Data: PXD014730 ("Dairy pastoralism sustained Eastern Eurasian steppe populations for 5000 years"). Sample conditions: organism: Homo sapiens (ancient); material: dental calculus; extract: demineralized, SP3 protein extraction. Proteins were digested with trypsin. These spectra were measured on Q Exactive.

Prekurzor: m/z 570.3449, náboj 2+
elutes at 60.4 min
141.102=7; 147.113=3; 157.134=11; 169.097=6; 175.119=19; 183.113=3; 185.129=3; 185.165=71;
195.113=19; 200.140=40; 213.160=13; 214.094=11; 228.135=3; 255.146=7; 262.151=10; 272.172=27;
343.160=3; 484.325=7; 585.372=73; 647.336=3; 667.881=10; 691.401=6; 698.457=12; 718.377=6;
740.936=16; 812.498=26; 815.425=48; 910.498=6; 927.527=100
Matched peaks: {"y1 +R": 175.119, "y2 +P": 272.172, "y4 +LV": 484.325, "y5 +T": 585.372, "y6 +I": 698.457, "y7 +N": 812.498, "y8 +D": 927.527, "b2 +VI": 213.160, "y2-NH3": 255.146, "y8-NH3": 910.498, "a2": 185.165, "int. NI-CO": 200.140, "int. NI": 228.135, "int. IDN": 343.160}
Call: VIDNITLVPR
Confidence in the match: confident
Mods: none
Calculated monoisotopic mass: 1138.6710 Da
Share of listed intensity explained: 72%
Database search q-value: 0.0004
Residues the ladder does not order: V1-I2, L7-V8